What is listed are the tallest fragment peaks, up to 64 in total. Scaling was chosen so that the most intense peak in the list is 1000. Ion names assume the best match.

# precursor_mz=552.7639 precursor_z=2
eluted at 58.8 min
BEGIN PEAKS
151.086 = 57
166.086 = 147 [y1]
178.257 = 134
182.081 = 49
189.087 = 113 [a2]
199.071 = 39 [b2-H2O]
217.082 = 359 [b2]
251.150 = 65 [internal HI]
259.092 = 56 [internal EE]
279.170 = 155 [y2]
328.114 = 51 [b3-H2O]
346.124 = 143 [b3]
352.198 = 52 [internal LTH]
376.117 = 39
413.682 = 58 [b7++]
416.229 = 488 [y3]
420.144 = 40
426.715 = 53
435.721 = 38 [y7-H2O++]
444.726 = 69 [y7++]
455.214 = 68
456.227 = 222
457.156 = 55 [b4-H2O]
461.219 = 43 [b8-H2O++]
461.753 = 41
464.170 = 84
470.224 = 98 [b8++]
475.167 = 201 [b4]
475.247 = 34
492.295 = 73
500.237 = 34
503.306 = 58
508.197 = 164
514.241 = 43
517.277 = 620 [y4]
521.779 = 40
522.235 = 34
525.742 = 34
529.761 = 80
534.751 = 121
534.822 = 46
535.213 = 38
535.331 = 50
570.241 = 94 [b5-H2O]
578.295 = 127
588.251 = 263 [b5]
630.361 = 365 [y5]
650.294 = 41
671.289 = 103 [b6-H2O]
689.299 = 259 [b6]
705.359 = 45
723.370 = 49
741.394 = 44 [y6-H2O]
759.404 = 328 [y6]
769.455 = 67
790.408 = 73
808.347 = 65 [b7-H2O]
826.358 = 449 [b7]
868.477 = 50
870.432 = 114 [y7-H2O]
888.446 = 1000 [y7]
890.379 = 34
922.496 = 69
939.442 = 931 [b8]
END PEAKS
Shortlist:
#1 SEEELTHIF: 99%
Modifications: none
Precursor error: -0.2 ppm
Protein: Neuroepithelial cell-transforming gene 1 protein (NET1, Q7Z628)
Position in protein: 211-219
Protein's organism: Homo sapiens
Neutral mass: 1103.513 Da
Order taken from the database: S1-E2

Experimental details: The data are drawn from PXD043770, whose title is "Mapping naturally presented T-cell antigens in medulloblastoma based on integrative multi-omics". The analysed material came from Homo sapiens. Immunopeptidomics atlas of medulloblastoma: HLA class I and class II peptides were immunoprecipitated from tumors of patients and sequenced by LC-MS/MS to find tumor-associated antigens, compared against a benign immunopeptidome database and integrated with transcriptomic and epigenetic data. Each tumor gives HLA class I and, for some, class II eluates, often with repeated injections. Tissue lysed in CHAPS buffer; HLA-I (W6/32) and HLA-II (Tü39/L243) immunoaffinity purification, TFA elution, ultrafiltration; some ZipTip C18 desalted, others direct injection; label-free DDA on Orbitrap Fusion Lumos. Sample conditions: material: brain tumor tissue; clinical group: medulloblastoma; extract: HLA class I immunoprecipitation (W6/32). Digestion enzyme: none used. Note that the data were acquired on Orbitrap Fusion Lumos with CID fragmentation.